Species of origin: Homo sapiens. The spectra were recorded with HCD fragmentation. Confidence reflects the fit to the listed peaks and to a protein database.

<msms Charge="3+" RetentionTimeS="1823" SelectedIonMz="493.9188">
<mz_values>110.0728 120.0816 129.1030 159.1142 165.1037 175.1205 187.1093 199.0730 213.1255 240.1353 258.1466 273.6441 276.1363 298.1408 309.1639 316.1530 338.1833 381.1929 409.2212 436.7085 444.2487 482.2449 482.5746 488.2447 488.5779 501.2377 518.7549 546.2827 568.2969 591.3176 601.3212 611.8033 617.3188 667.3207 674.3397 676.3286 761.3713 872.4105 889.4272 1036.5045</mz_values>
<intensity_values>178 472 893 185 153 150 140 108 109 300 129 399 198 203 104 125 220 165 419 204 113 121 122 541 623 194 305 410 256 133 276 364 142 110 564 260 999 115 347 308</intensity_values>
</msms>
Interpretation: KESVFQSGAHAYR [99%]
PTMs: none; Monoisotopic mass: 1478.7266 Da; Mass error: +5.4 ppm; Matched intensity: 82%; Taxon: Homo sapiens; Observed mass: 1478.735 Da; Order taken from the database: none
Matched peaks: 110.0728 (immonium H) | 120.0816 (immonium F) | 159.1142 (int(SV-CO)) | 175.1205 (y1) | 187.1093 (int(SV)) | 240.1353 (b2-H2O) | 258.1466 (b2) | 273.6441 (y4++) | 276.1363 (int(FQ)) | 298.1408 (int(ESV-H2O)) | 309.1639 (y5++) | 316.1530 (int(ESV)) | 338.1833 (y2) | 381.1929 (y7++) | 409.2212 (y3) | 436.7085 (y8-NH3++) | 444.2487 (b4) | 488.2447 (precursor-NH3+++) | 488.5779 (precursor-NH3+++ iso1) | 518.7549 (y9++) | 546.2827 (y4) | 568.2969 (y10++) | 591.3176 (b5) | 611.8033 (y11++) | 617.3188 (y5) | 667.3207 (y12-H2O++) | 674.3397 (y6) | 676.3286 (y12++) | 761.3713 (y7) | 872.4105 (y8-NH3) | 889.4272 (y8) | 1036.5045 (y9)